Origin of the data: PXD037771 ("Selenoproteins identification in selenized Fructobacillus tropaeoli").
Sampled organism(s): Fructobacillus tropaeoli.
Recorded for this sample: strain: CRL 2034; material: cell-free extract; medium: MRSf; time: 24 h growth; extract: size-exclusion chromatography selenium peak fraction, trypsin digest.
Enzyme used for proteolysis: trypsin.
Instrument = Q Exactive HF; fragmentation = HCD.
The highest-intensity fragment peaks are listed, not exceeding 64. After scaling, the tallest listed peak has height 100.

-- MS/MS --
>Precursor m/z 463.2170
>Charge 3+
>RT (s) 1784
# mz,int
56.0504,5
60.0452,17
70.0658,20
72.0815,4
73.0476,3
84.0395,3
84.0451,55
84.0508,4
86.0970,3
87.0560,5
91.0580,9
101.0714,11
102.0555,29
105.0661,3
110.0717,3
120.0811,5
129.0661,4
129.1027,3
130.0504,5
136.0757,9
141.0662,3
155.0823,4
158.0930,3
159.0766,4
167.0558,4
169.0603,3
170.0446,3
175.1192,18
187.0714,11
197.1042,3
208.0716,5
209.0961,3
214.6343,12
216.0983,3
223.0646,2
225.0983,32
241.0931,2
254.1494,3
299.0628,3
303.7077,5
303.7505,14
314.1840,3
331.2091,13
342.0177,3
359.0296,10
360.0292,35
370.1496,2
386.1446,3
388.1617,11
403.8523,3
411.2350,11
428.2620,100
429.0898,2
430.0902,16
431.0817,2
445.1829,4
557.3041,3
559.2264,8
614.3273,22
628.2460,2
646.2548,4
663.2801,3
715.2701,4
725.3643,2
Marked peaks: 175.1192 (y1), 331.2091 (y3), 428.2620 (y4), 214.6343 (y4^2+), 557.3041 (y5), 614.3273 (y6), 225.0983 (b2), 388.1617 (b3), 445.1829 (b4), 559.2264 (b5), 646.2548 (b6), 158.0930 (y1-NH3), 314.1840 (y3-NH3), 411.2350 (y4-NH3), 725.3643 (y7-NH3), 370.1496 (b3-H2O), 628.2460 (b6-H2O), 60.0452 (a1), 197.1042 (a2), 155.0823 (internal PG), 159.0766 (internal GE-CO), 169.0603 (internal GE-H2O), 187.0714 (internal GE), 216.0983 (internal SQ), 254.1494 (internal PGV), 70.0658 (imm P), 72.0815 (imm V), 84.0451 (imm E-H2O), 87.0560 (imm N), 101.0714 (imm Q), 102.0555 (imm E), 110.0717 (imm H), 136.0757 (imm Y)
Candidate sequences:
1) SHYGNSQGEPGVR - 99%
Mods: none | Formula: C57H86N20O21 | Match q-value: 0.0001